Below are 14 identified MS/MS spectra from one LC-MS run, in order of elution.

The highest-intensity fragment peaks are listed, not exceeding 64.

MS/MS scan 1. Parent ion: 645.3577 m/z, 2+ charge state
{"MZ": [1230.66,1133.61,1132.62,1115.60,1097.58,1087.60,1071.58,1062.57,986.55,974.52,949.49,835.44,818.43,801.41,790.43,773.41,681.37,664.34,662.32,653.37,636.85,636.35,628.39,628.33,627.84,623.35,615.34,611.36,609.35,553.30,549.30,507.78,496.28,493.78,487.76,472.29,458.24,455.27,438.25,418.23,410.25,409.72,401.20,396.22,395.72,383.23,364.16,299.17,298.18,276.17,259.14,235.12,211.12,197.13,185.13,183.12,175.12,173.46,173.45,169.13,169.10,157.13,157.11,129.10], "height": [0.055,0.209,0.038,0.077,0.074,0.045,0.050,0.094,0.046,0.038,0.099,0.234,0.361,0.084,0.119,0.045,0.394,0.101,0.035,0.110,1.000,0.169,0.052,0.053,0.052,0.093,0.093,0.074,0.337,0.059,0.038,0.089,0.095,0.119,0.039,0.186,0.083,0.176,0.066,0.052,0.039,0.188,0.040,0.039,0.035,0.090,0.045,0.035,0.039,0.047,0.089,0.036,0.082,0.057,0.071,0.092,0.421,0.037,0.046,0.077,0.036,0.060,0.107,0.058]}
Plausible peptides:
  RALNPEHPVTR, 99%
Formula: C55H92N20O16 | Mass error: +0.6 ppm | Taxon: Fusobacterium nucleatum
Assignments: y1 175.12, y2 276.17, y4 472.29, y5 609.35, y7 835.44, y7^2 418.23, y8 949.49, y9 1062.57, y10 1133.61, b6 681.37, b7 818.43, b7^2 409.72, b8^2 458.24, b9^2 507.78, b10 1115.60, y1-H2O 157.11, y2-NH3 259.14, b2-NH3 211.12, b4-NH3 438.25, b6-NH3 664.34, b7-NH3^2 401.20, b10-H2O 1097.58, b10-H2O^2 549.30, a6 653.37, a7 790.43, a10 1087.60, precursor-H2O^2 636.35, precursor-NH3^2 636.85, internal AL-CO 157.13, internal PV-CO 169.13, internal AL 185.13, internal PV 197.13, internal HP 235.12, internal PVT 298.18, internal ALN 299.17, internal PEH 364.16, internal ALNP 396.22

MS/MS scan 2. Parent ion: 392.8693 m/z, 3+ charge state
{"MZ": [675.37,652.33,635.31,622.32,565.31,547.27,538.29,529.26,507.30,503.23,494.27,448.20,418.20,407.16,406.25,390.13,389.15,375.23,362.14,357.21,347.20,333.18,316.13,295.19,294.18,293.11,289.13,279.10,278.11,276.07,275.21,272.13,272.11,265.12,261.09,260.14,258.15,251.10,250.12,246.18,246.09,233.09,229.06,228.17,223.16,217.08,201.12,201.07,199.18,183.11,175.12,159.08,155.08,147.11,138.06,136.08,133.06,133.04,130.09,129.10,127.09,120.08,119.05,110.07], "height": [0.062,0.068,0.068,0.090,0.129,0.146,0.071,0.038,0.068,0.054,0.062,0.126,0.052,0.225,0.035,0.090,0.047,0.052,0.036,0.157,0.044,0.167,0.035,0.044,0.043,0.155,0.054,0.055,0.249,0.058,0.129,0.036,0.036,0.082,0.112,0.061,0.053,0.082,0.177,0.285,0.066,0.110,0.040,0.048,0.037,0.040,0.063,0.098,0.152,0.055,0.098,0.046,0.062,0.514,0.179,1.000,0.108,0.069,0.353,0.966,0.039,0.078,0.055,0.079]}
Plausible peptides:
  LLDC[Carbamidomethyl]KVDGEK, 99%
Formula: C49H85N13O18S | Mass error: +0.4 ppm | Taxon: Fusobacterium nucleatum
Assignments: y1 147.11, y3 333.18, y4 448.20, y5 547.27, y6 675.37, y7^2 418.20, y1-H2O 129.10, y1-NH3 130.09, y2-H2O 258.15, y5-H2O 529.26, a2 199.18, internal VDG 272.13, internal LDC[Carbamidomethyl] 389.15, internal DC[Carbamidomethyl]KV 503.23, imm(C(cam)) 133.04

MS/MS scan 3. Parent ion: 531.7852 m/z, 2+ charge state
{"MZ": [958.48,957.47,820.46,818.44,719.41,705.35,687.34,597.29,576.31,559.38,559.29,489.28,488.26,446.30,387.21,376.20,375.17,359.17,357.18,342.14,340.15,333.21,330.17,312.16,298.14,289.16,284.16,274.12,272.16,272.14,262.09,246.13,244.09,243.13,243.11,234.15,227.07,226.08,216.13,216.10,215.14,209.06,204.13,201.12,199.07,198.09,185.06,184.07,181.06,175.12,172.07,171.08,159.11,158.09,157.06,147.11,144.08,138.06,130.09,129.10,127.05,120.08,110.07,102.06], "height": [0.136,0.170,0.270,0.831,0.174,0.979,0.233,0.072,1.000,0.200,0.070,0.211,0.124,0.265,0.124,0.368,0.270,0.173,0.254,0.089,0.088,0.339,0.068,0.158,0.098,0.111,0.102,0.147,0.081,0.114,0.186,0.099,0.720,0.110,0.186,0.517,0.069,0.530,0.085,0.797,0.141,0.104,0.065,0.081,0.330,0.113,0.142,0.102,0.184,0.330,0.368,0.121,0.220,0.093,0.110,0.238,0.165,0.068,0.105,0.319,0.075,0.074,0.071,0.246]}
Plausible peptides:
  NGATC[Carbamidomethyl]IIVSK, 99%
Formula: C44H79N13O15S | Mass error: +1.8 ppm | Taxon: Fusobacterium nucleatum
Assignments: y1 147.11, y2 234.15, y3 333.21, y4 446.30, y5 559.38, y6 719.41, y7 820.46, b2 172.07, b3 243.11, y1-H2O 129.10, y1-NH3 130.09, y2-H2O 216.13, b3-NH3 226.08, a2 144.08, internal TC[Carbamidomethyl]I 375.17, internal C[Carbamidomethyl]II 387.21, internal TC[Carbamidomethyl]II 488.26
Probable co-eluting peptide: NELESISNR/2 at m/z 531.27, with y1 175.12, b2 244.09, y2 289.16, b3 357.18, y3 376.20, y4 489.28, y5 576.31, y6 705.35, y7 818.44

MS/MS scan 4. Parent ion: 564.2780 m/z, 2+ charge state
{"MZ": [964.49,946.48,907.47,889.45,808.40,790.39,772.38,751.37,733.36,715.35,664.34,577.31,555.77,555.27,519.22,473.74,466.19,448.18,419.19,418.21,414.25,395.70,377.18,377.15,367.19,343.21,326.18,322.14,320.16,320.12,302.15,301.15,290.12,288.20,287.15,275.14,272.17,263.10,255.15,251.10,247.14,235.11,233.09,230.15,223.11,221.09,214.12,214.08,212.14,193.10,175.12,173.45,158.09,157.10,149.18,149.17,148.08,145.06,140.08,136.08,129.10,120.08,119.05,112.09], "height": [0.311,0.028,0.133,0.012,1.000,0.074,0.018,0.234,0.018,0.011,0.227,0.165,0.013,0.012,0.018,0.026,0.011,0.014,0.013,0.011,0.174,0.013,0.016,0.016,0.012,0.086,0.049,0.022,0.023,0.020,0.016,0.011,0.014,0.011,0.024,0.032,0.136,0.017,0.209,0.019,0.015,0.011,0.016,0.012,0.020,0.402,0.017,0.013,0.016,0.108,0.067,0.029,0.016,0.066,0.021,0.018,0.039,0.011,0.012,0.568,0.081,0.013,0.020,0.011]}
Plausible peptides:
  YGVGSSYAAPR, 99%
Formula: C50H74N14O16 | Mass error: +0.6 ppm | Taxon: Fusobacterium nucleatum
Assignments: y1 175.12, y2 272.17, y3 343.21, y4 414.25, y5 577.31, y6 664.34, y7 751.37, y8 808.40, y9 907.47, y10 964.49, b2 221.09, b3 320.16, b4 377.18, y1-NH3 158.09, y2-NH3 255.15, y3-NH3 326.18, y7-H2O 733.36, y7-H2O^2 367.19, y8-H2O 790.39, y8-H2O^2 395.70, y9-H2O 889.45, y10-H2O 946.48, y10-H2O^2 473.74, b3-H2O 302.15, a2 193.10, precursor-H2O^2 555.27, precursor-NH3^2 555.77, internal GV-CO 129.10, internal GS 145.06, internal GV 157.10, internal GVG 214.12, internal SY-CO 223.11, internal SY-H2O 233.09, internal YA 235.11, internal SY 251.10, internal GVGS 301.15, internal SYA 322.14, imm(R-NH3) 112.09, imm(Y) 136.08

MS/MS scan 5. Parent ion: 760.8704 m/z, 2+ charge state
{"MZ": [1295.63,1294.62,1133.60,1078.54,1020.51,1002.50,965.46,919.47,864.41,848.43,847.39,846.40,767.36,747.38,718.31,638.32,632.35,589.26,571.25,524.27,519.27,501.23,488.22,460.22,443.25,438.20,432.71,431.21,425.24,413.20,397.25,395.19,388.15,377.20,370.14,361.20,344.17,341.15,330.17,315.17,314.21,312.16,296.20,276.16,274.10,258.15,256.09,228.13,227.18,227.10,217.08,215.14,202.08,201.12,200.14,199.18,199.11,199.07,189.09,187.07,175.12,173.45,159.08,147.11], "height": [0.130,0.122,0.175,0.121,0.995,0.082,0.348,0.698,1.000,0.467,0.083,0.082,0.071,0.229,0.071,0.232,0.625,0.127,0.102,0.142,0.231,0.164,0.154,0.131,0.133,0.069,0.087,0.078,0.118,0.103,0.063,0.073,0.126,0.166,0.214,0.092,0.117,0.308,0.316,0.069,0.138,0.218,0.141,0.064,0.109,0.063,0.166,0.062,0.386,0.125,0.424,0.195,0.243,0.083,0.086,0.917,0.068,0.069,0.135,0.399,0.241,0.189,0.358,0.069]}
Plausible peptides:
  DASNLTATDISAWR, 99%
Formula: C64H101N19O24 | Mass error: -0.3 ppm | Taxon: Fusobacterium nucleatum
Assignments: y1 175.12, y2 361.20, y4 519.27, y5 632.35, y6 747.38, y7 848.43, y8 919.47, y9 1020.51, y10 1133.60, b2 187.07, b3 274.10, b4 388.15, b5 501.23, y2-NH3 344.17, y9-H2O 1002.50, b3-H2O 256.09, b4-H2O 370.14, a2 159.08, internal TD-CO 189.09, internal TD-H2O 199.07, internal NL-CO 200.14, internal IS 201.12, internal SN 202.08, internal LT 215.14, internal TD 217.08, internal NL 228.13, internal TDI-H2O 312.16, internal SNL 315.17, internal TDI 330.17
Probable co-eluting peptide: LLSELTPENFTEK/2 at m/z 760.90, with y1 147.11, b2 227.18, y2 276.16, b3 314.21, y3 377.20, b4 443.25, y4 524.27, y5 638.32, y6 767.36, y7 864.41, y8 965.46, y9 1078.54, y11 1294.62

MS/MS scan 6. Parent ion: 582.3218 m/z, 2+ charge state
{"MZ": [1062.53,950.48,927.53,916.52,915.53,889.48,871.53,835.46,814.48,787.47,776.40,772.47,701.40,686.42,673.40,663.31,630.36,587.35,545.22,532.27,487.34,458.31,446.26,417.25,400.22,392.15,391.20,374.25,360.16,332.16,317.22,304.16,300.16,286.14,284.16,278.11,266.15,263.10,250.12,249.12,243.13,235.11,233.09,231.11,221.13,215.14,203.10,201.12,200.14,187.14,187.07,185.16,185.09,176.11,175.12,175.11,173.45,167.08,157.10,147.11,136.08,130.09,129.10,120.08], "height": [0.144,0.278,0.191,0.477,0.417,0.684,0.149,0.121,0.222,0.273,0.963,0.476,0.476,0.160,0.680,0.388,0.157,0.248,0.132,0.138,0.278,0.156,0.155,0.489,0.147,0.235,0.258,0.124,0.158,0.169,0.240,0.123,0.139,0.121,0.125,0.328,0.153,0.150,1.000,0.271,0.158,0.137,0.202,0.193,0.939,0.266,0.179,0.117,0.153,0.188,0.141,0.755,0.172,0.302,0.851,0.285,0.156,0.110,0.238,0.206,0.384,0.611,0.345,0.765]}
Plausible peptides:
  TFTIANVIER, 90%
Formula: C52H86N14O16 | Mass error: -4.8 ppm | Taxon: Fusobacterium nucleatum
Assignments: y1 175.12, y2 304.16, y3 417.25, y5 630.36, y6 701.40, y7 814.48, y8 915.53, b2 249.12, y3-NH3 400.22, b2-H2O 231.11, b3-H2O 332.16, a2 221.13, imm(F) 120.08
Probable co-eluting peptide: VIDFEIEGIK/2 at m/z 581.82, with y1 147.11, y3 317.22, y4 446.26, y7 835.46, y8 950.48

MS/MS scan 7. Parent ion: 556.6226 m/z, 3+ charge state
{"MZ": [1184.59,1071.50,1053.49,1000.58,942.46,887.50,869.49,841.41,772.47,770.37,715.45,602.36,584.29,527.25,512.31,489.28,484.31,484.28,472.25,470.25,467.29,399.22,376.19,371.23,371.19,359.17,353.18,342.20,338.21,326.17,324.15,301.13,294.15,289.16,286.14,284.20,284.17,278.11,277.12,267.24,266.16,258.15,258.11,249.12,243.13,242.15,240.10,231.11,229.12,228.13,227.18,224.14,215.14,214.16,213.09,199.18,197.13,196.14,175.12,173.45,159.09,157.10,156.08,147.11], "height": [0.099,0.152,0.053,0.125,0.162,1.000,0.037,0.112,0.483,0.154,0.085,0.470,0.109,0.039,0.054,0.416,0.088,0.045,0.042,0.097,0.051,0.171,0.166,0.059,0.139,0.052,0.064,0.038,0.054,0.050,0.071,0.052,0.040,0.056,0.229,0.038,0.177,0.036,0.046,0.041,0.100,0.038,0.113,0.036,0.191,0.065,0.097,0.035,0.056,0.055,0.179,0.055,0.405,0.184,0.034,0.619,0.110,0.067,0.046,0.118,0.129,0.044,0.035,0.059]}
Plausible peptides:
  LEQIIETAWNWHK, 99%
Formula: C78H114N20O21 | Mass error: -0.5 ppm | Taxon: Fusobacterium nucleatum
Assignments: y1 147.11, y2 284.17, y3 470.25, y4 584.29, y5 770.37, y6 841.41, y7 942.46, y8 1071.50, y9 1184.59, b2 243.13, b3 371.19, b4 484.28, y2-H2O 266.16, y8-H2O 1053.49, y8-H2O^2 527.25, b3-H2O 353.18, a2 215.14, imm(W) 159.09
Probable co-eluting peptide: LLDGLILSGGR/2 at m/z 557.34, with y1 175.12, b2 227.18, y3 289.16, b3 342.20, y4 376.19, b4 399.22, y5 489.28, b5 512.31, y6 602.36, y7 715.45, y8 772.47, y9 887.50, y10 1000.58

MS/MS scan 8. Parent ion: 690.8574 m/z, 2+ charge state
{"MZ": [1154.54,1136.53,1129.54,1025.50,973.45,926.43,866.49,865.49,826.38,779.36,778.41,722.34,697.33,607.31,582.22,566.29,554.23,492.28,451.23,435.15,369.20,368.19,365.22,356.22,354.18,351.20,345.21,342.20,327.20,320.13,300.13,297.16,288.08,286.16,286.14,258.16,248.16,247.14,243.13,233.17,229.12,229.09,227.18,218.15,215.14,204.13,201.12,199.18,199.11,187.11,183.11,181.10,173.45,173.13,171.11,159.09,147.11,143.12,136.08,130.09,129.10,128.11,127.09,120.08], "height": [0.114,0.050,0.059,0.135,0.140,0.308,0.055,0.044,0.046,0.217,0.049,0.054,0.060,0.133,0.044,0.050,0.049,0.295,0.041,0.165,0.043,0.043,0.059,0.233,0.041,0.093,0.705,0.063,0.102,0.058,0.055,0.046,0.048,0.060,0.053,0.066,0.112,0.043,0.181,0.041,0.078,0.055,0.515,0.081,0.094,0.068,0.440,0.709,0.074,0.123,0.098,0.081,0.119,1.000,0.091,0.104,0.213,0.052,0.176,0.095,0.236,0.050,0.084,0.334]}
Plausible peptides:
  ILEVFGDDFPTK, 99%
Formula: C65H97N13O20 | Mass error: +2.1 ppm | Taxon: Fusobacterium nucleatum
Assignments: y1 147.11, y2 248.16, y3 345.21, y4 492.28, y5 607.31, y6 722.34, y7 779.36, y8 926.43, y9 1025.50, y10 1154.54, b2 227.18, b3 356.22, y1-H2O 129.10, y1-NH3 130.09, y3-H2O 327.20, y10-H2O 1136.53, a2 199.18, internal PT-CO 171.11, internal PT-H2O 181.10, internal PT 199.11, internal EV-CO 201.12, internal LE-CO 215.14, internal EV 229.12, internal LE 243.13, internal VF 247.14, internal GDD 288.08, internal FGD 320.13, internal LEV 342.20, internal FGDD 435.15, imm(F) 120.08

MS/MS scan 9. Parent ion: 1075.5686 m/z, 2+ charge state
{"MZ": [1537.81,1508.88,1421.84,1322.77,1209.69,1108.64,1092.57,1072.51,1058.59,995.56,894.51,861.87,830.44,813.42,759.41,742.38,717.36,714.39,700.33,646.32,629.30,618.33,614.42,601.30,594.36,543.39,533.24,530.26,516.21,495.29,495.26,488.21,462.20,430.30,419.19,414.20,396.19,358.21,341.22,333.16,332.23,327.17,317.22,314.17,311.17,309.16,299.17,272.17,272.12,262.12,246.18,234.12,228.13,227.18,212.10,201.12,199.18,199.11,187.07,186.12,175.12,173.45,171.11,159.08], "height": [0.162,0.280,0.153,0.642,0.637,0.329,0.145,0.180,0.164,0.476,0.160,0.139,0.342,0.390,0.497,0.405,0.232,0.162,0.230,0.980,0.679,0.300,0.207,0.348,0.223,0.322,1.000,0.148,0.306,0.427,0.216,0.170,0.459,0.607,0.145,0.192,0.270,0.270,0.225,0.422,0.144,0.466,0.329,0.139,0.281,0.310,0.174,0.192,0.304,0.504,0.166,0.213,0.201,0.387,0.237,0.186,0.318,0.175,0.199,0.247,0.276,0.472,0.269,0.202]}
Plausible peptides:
  DAEPTQSVLTITSNVVYGKK, 99%
Formula: C94H156N24O33 | Mass error: -1.9 ppm | Taxon: Fusobacterium nucleatum
Assignments: y3 332.23, y4 495.29, y5 594.36, y8 894.51, y9 995.56, y10 1108.64, y11 1209.69, y12 1322.77, y13 1421.84, y14 1508.88, b2 187.07, a2 159.08

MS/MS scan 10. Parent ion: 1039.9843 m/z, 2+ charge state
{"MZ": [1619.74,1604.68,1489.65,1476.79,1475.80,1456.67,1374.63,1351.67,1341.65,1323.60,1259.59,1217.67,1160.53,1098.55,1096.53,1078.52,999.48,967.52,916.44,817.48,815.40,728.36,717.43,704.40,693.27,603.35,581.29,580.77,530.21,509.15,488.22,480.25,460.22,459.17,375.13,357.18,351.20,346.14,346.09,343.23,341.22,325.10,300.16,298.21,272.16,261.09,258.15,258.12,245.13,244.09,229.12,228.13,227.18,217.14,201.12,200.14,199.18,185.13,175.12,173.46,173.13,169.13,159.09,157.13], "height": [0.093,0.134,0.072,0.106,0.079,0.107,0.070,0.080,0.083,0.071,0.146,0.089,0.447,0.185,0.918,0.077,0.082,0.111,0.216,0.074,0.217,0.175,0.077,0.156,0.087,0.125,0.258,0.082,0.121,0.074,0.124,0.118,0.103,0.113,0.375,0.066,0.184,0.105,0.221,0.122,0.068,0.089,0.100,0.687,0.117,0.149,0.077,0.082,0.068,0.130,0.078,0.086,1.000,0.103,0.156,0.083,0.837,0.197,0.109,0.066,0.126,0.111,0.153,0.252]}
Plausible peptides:
  LIAIDDDYPM[Oxidation]TSFTEGFK, 99%
Formula: C94H139N19O32S | Mass error: -0.7 ppm | Taxon: Fusobacterium nucleatum
Assignments: y3 351.20, y4 480.25, y5 581.29, y6 728.36, y7 815.40, y8 916.44, y10 1160.53, y10^2 580.77, y11 1323.60, b2 227.18, b3 298.21, y9-CH4SO 999.48, y10-CH4SO 1096.53, y11-CH4SO 1259.59, y12-CH4SO 1374.63, y13-CH4SO 1489.65, y14-CH4SO 1604.68, a2 199.18, internal AID 300.16, internal DDD 346.09, internal PM[Oxidation]T 346.14, internal IDDD 459.17, internal DDDY 509.15
Probable co-eluting peptide: TVAWYDNEMSYTSQLIR/2 at m/z 1038.99, with y1 175.12, b2 201.12, b3 272.16, y6 717.43, y8 967.52, y11 1341.65, y12 1456.67, y13 1619.74

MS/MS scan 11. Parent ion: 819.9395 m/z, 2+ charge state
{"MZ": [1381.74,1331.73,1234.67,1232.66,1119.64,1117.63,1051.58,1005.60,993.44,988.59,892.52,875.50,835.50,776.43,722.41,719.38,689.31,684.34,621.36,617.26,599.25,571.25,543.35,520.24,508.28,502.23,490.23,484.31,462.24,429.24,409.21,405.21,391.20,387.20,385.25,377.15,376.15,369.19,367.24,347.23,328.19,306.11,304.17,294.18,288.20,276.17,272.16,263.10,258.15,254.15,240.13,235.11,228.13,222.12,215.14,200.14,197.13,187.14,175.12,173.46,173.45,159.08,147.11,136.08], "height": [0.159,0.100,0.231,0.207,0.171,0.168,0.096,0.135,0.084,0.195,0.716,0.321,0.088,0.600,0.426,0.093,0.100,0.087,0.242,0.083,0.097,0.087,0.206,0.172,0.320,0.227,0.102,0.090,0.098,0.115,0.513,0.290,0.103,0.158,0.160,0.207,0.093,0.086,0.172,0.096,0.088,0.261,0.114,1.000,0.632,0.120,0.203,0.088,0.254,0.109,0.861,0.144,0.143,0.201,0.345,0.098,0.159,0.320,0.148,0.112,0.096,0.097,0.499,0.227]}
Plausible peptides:
  EKFDNIGITLVDFK, 99%
Formula: C76H119N17O23 | Mass error: -1.2 ppm | Taxon: Fusobacterium nucleatum
Assignments: y1 147.11, y2 294.18, y3 409.21, y4 508.28, y5 621.36, y6 722.41, y7 835.50, y8 892.52, y9 1005.60, y10 1119.64, y11 1234.67, y12 1381.74, b2 258.15, b3 405.21, b4 520.24, y2-H2O 276.17, y3-H2O 391.20, b2-H2O 240.13, b3-H2O 387.20, b4-H2O 502.23, b5-NH3 617.26, internal IT-CO 187.14, internal IT-H2O 197.13, internal NI-CO 200.14, internal IT 215.14, internal NI 228.13, internal FD-CO 235.11, internal GIT-H2O 254.15, internal FD 263.10, internal GIT 272.16, internal LVD 328.19, internal FDN 377.15, internal IGIT 385.25, internal TLVD 429.24, internal FDNI 490.23
Probable co-eluting peptide: TGM[Oxidation]VDEIVPLYDLR/2 at m/z 818.92, with b2 159.08, y1 175.12, y2 288.20, b3 306.11, y6 776.43, y7 875.50, y8 988.59, y9 1117.63, y10 1232.66, y11 1331.73

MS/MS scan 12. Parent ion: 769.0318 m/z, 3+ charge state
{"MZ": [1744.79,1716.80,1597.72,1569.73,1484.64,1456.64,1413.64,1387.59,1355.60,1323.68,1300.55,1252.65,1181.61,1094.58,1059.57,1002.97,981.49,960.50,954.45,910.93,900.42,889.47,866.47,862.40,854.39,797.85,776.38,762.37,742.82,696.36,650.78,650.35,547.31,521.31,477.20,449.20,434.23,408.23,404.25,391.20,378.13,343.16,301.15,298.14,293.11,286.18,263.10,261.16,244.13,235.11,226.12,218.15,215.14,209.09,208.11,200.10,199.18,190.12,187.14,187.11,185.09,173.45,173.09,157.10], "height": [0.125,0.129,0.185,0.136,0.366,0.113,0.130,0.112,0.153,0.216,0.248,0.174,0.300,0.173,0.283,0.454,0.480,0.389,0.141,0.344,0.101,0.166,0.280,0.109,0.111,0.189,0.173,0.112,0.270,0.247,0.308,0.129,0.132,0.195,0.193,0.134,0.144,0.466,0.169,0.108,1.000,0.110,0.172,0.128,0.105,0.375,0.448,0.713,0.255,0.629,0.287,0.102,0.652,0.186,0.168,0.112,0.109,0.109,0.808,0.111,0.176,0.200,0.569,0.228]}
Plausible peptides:
  TAQPSPAEFRDYYEELFNK, 99%
Formula: C105H149N25O34 | Mass error: +1.6 ppm | Taxon: Fusobacterium nucleatum
Assignments: y2 261.16, y3 408.23, y4 521.31, y5 650.35, y11^2 762.37, y13^2 862.40, y14^2 910.93, y15^2 954.45, y16^2 1002.97, b2 173.09, b3 301.15, y2-NH3 244.13, y3-NH3 391.20, internal PAE 298.14
Probable co-eluting peptide: DFDVVAINDLTDAK/2 at m/z 768.38, with y2 218.15, b2 263.10, b3 378.13, y4 434.23, b4 477.20, y5 547.31, y7 776.38, y8 889.47, y9 960.50, y10 1059.57

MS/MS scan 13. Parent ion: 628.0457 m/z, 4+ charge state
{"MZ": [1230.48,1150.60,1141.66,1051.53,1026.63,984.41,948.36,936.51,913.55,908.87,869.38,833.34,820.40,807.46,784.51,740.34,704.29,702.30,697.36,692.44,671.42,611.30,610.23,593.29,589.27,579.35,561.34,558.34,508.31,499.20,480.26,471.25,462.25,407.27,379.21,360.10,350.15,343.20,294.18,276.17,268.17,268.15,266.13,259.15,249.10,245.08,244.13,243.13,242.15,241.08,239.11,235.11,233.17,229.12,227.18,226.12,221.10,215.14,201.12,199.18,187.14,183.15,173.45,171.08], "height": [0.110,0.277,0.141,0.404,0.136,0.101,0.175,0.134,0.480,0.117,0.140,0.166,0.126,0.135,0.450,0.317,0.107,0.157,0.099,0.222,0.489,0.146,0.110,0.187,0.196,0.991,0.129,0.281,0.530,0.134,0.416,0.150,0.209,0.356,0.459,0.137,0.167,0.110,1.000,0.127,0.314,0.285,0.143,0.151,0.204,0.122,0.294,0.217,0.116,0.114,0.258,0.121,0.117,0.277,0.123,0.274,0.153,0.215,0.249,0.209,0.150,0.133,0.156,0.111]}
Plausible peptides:
  IQHAM[Oxidation]EENM[Oxidation]DKVDEDIATLFK, 99%
Formula: C106H169N27O39S2 | Mass error: +1.0 ppm | Taxon: Fusobacterium nucleatum
Assignments: y2 294.18, y3 407.27, y4 508.31, y5 579.35, y6 692.44, y7 807.46, y8 936.51, y9 1051.53, y10 1150.60, y12^2 697.36, b2 242.15, b3 379.21, y2-H2O 276.17, y5-H2O 561.34, internal DKV 343.20, internal DED 360.10

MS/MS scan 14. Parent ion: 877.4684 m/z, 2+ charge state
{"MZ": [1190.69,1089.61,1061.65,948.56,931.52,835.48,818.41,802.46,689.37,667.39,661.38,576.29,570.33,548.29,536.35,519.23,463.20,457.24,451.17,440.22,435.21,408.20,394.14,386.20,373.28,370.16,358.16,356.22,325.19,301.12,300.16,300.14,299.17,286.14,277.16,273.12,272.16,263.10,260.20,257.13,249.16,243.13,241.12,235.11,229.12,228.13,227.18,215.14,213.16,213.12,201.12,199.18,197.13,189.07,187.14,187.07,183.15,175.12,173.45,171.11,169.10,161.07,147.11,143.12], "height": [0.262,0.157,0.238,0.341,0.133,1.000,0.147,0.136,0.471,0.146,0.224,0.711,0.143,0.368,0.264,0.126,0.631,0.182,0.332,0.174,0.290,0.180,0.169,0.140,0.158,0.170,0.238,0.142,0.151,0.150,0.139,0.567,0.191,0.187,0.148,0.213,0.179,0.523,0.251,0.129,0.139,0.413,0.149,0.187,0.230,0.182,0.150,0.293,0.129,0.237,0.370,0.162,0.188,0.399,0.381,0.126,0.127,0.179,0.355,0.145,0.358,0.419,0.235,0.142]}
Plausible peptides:
  GMFDIEILPAMYLLK, 99%
Formula: C83H132N16O21S2 | Mass error: +1.6 ppm | Taxon: Fusobacterium nucleatum
Assignments: y1 147.11, y2 260.20, y3 373.28, y4 536.35, y5 667.39, y7 835.48, y8 948.56, y9 1061.65, y10 1190.69, b2 189.07, b4 451.17, a2 161.07, internal PAM 300.14, internal IEI 356.22, internal DIE 358.16, internal MFD 394.14, internal MYL 408.20, internal PAMY 463.20, internal PAMYL 576.29, internal PAMYLL 689.37

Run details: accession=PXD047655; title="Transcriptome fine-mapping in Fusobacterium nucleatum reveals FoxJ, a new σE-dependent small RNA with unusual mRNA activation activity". Taxon: Fusobacterium nucleatum subsp. nucleatum ATCC 23726. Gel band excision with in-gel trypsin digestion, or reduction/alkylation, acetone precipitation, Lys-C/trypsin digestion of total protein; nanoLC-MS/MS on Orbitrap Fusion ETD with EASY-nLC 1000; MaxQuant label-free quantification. The sample: strain: ATCC 23726; material: cells; genome: NZ_CP028109.1. Peptides were produced with trypsin as the protease. Setup: Orbitrap Fusion, HCD.